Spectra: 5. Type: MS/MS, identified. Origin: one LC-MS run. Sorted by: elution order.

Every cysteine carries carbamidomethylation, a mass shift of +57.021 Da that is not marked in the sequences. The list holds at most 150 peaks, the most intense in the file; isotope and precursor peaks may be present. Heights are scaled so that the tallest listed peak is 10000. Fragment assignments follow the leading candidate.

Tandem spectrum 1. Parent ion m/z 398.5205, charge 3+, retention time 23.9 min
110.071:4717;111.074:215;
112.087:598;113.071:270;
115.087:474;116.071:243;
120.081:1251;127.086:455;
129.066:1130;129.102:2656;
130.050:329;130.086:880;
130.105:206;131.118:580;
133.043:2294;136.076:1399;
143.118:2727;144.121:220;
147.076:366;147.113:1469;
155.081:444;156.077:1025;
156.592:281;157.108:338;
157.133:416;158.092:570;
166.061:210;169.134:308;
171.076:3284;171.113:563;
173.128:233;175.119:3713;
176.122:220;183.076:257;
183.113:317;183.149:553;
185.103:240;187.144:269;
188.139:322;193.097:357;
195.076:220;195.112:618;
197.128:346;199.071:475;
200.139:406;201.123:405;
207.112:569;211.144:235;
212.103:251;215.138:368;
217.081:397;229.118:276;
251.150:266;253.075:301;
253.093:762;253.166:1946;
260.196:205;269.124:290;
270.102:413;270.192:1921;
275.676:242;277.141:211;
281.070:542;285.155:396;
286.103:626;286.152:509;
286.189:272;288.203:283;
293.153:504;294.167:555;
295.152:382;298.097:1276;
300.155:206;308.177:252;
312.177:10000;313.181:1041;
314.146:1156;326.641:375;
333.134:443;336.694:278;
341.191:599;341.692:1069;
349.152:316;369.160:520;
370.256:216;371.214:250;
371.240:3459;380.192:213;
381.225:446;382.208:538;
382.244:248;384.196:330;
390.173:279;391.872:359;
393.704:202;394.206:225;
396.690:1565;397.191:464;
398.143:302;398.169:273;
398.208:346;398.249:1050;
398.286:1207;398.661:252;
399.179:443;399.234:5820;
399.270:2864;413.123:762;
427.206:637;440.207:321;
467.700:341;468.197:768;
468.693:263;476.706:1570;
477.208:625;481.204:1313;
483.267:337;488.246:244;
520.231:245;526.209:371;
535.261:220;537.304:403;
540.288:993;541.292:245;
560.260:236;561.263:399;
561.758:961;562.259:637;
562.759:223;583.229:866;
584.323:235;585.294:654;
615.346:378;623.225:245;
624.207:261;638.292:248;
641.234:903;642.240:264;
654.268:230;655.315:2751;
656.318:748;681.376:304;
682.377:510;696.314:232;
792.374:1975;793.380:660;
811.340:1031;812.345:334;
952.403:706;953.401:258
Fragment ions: 110.07 -> immonium H | 111.07 -> immonium H isotope | 112.09 -> immonium R-NH3 | 129.07 -> b2 | 133.04 -> immonium C(cam) | 156.59 -> y2++ | 157.11 -> y1-H2O | 158.09 -> y1-NH3 | 175.12 -> y1 | 176.12 -> y1 isotope | 294.17 -> y2-H2O | 295.15 -> y2-NH3 | 312.18 -> y2 | 313.18 -> y2 isotope | 396.69 -> y6++ | 397.19 -> y6++ isotope | 413.12 -> CHD internal | 427.21 -> y3 | 467.70 -> y7-H2O++ | 468.20 -> y7-NH3++ | 476.71 -> y7++ | 477.21 -> y7++ isotope | 481.20 -> HDID internal | 526.21 -> LCHD internal | 540.29 -> y4 | 541.29 -> y4 isotope | 561.76 -> y9++ | 562.26 -> y9++ isotope | 562.76 -> y9++ 2nd isotope | 638.29 -> y5-NH3 | 654.27 -> b6 | 655.32 -> y5 | 656.32 -> y5 isotope | 792.37 -> y6 | 793.38 -> y6 isotope | 952.40 -> y7 | 953.40 -> y7 isotope
Best candidate: AGLCHDIDHR
Confidence in the match: 99%
Also possible: n/a
Modified residues: only the fixed ones | Share of listed intensity explained: 39% | Termini: one end was not made by the enzyme | Residues whose order the peaks leave open: none

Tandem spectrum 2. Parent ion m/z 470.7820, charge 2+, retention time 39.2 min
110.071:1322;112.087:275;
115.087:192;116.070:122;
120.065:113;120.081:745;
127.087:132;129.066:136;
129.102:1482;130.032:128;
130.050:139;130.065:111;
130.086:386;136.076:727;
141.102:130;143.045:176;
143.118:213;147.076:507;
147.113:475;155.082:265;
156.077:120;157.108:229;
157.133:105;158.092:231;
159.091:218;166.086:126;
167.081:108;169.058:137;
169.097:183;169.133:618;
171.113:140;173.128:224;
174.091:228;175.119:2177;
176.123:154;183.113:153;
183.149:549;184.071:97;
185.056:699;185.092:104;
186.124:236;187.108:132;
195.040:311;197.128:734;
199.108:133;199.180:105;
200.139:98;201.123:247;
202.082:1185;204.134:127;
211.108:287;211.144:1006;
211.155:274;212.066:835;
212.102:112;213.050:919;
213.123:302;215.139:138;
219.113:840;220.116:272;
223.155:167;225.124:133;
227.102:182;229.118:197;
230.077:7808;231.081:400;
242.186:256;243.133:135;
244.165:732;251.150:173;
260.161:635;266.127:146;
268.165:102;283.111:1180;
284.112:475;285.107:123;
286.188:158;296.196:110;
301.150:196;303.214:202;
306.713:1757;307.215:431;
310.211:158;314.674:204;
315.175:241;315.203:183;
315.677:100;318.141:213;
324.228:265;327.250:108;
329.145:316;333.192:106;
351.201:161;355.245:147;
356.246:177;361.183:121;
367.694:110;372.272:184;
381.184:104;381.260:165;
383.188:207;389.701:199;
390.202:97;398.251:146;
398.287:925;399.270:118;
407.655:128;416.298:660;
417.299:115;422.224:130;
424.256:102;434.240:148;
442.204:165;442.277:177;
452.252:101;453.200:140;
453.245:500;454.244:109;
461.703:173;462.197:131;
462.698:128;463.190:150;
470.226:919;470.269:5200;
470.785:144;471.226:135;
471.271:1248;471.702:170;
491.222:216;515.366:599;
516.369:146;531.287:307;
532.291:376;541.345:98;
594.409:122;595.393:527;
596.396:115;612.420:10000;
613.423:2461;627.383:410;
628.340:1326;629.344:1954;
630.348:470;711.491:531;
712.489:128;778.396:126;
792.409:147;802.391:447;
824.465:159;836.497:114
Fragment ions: 112.09 -> immonium R-NH3 | 157.11 -> y1-H2O | 158.09 -> y1-NH3 | 169.13 -> VP-CO internal | 175.12 -> y1 | 176.12 -> y1 isotope | 197.13 -> VP internal | 202.08 -> a2 | 212.07 -> b2-H2O | 213.05 -> b2-NH3 | 230.08 -> b2 | 231.08 -> b2 isotope | 242.19 -> LK internal | 286.19 -> y2-NH3 | 296.20 -> VPV internal | 301.15 -> a3 | 303.21 -> y2 | 306.71 -> y5++ | 307.22 -> y5++ isotope | 310.21 -> PVL internal | 329.15 -> b3 | 356.25 -> y6++ | 398.29 -> y3-H2O | 399.27 -> y3-NH3 | 416.30 -> y3 | 417.30 -> y3 isotope | 470.79 -> precursor++ | 515.37 -> y4 | 516.37 -> y4 isotope | 595.39 -> y5-NH3 | 596.40 -> y5-NH3 isotope | 612.42 -> y5 | 613.42 -> y5 isotope | 711.49 -> y6 | 712.49 -> y6 isotope
Best candidate: DNVPVLKR
Confidence in the match: 99%
Also possible: n/a
Modified residues: none | Share of listed intensity explained: 48% | Termini: one end was not made by the enzyme | Residues whose order the peaks leave open: D1-N2

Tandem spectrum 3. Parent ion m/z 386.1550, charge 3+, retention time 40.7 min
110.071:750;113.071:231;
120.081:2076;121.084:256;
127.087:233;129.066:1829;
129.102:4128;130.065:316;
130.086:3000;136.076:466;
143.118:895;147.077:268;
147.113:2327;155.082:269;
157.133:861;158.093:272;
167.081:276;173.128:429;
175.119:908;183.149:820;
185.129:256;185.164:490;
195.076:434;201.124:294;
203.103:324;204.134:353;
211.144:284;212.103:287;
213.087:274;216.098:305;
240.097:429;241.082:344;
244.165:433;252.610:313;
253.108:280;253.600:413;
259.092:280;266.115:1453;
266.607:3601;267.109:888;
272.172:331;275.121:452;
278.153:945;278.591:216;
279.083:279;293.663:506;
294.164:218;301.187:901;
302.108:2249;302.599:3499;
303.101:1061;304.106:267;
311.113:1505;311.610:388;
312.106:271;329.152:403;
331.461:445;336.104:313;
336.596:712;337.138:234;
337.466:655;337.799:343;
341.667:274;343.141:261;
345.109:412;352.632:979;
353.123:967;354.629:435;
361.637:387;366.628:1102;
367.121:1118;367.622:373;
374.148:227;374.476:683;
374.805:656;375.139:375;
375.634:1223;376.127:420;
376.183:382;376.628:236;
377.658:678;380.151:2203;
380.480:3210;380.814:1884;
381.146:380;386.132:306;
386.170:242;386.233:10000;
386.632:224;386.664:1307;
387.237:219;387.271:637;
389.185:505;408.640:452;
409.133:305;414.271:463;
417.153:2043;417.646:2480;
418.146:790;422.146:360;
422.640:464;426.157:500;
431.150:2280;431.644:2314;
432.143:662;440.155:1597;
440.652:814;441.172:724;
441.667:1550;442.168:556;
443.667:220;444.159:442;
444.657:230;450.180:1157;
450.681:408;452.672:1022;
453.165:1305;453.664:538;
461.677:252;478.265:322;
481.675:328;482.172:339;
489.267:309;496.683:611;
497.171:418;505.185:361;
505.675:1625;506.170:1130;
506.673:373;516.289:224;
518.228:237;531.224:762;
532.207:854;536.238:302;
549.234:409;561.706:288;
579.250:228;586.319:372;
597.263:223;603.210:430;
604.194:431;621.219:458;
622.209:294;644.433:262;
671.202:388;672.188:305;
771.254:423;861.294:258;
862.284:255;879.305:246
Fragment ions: 129.10 -> y1-H2O | 130.09 -> y1-NH3 | 147.11 -> y1 | 240.10 -> b2-H2O | 241.08 -> b2-NH3 | 278.15 -> y2 | 336.10 -> y5-H2O++ | 336.60 -> y5-NH3++ | 343.14 -> y8+++ | 345.11 -> y5++ | 380.15 -> precursor-H2O+++ | 380.48 -> precursor-NH3+++ | 380.81 -> precursor-NH3+++ isotope | 381.15 -> precursor-NH3+++ 2nd isotope | 389.19 -> y3-H2O | 441.17 -> y7-H2O++ | 441.67 -> y7-NH3++ | 442.17 -> y7-NH3++ isotope | 450.18 -> y7++ | 450.68 -> y7++ isotope | 518.23 -> y4-H2O | 536.24 -> y4 | 603.21 -> b5-H2O | 604.19 -> b5-NH3 | 621.22 -> b5 | 671.20 -> y5-H2O | 672.19 -> y5-NH3 | 861.29 -> b7-H2O | 862.28 -> b7-NH3 | 879.31 -> b7
Best candidate: EQPLDEEMK, carrying a calcium ion in place of two protons (+37.947 Da) at an undetermined site
Confidence in the match: 90%
Also possible: n/a

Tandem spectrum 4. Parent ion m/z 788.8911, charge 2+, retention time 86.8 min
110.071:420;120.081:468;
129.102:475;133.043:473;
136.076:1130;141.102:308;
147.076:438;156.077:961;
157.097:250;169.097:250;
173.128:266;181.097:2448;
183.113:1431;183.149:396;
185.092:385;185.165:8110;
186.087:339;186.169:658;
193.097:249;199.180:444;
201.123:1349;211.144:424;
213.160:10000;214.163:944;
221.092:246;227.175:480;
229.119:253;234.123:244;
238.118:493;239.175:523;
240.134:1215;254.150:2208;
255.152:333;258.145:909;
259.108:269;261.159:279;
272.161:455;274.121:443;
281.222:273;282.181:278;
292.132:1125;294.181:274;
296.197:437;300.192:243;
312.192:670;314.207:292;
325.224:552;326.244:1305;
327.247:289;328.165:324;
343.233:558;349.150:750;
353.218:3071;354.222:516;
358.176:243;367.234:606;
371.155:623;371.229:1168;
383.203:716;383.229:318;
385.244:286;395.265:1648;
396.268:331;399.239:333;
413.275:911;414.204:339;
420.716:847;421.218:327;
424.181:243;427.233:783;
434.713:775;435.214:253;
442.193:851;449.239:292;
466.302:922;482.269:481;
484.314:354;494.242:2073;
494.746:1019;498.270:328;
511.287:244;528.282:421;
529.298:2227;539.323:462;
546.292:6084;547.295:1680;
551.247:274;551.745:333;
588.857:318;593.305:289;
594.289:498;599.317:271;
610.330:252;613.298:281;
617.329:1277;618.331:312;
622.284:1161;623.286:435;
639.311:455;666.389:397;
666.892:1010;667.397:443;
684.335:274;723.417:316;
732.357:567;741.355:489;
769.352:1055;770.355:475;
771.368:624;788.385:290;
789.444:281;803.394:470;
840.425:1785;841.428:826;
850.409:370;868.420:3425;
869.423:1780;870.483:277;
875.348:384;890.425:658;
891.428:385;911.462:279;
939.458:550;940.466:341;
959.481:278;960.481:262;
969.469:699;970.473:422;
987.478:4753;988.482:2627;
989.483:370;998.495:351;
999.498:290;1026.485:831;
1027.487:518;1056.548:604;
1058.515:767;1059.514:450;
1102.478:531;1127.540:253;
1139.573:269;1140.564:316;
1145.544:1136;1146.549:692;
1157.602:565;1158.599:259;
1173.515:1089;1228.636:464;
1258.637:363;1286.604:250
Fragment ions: 110.07 -> immonium H | 120.08 -> immonium F | 136.08 -> immonium Y | 156.08 -> y1 | 193.10 -> a2 | 221.09 -> b2 | 349.15 -> b3 | 383.20 -> y4 | 427.23 -> y8-NH3++ | 482.27 -> y5 | 593.31 -> y6-NH3 | 610.33 -> y6 | 723.42 -> y7 | 870.48 -> y8 | 1056.55 -> y10 | 1139.57 -> y11-H2O | 1140.56 -> y11-NH3 | 1157.60 -> y11 | 1158.60 -> y11 isotope | 1228.64 -> y12
Best candidate: YGQATGEFLQVGGIH
Confidence in the match: 90%
Also possible: n/a
Modified residues: none | Share of listed intensity explained: 8% | Termini: one end was not made by the enzyme | Residues whose order the peaks leave open: Y1-G2, G6-E7, G12-I14

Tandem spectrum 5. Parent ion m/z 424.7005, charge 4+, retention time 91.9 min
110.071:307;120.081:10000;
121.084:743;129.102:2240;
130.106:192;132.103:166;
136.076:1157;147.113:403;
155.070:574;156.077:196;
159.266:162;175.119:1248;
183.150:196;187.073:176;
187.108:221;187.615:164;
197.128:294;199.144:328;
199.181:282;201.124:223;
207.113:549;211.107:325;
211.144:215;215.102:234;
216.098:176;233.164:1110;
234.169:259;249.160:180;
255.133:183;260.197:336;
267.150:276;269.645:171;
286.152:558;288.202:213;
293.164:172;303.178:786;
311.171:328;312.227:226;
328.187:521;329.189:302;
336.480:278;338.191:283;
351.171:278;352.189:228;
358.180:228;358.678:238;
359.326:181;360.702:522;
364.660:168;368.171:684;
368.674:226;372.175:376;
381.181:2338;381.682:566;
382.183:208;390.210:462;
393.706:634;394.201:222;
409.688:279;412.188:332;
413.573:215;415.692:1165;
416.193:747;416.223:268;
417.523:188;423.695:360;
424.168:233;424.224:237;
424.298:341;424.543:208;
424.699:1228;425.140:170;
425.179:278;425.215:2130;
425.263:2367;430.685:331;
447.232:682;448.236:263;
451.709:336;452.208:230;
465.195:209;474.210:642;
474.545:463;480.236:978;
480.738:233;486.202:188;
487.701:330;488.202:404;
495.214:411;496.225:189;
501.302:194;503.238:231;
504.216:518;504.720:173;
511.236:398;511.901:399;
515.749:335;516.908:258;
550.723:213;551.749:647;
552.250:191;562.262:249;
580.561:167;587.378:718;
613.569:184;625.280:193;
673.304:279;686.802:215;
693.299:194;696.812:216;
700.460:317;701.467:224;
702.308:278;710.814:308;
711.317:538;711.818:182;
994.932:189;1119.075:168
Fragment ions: 120.08 -> immonium F | 121.08 -> immonium F isotope | 175.12 -> y1 | 286.15 -> y2-NH3 | 303.18 -> y2 | 390.21 -> y3 | 424.70 -> precursor++++ | 430.69 -> y7++ | 447.23 -> y4 | 448.24 -> y4 isotope | 495.21 -> y8-H2O++ | 504.22 -> y8++ | 504.72 -> y8++ isotope | 516.91 -> y13+++ | 551.75 -> y9-H2O++ | 552.25 -> y9-H2O++ isotope | 625.28 -> b10++ | 673.30 -> y11-H2O++ | 710.81 -> y12++
Best candidate: FKGENIFIFDGSQR with a calcium ion in place of two protons (+37.947 Da); the site is not settled
Confidence in the match: 90%
Also possible: n/a

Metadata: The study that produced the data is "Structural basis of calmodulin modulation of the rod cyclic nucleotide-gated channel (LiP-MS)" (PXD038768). Sample source (organism): Bos taurus. Sample details: material: rod outer segment membranes. Peptides were produced with trypsin as the protease. Setup: Orbitrap Exploris 480, HCD.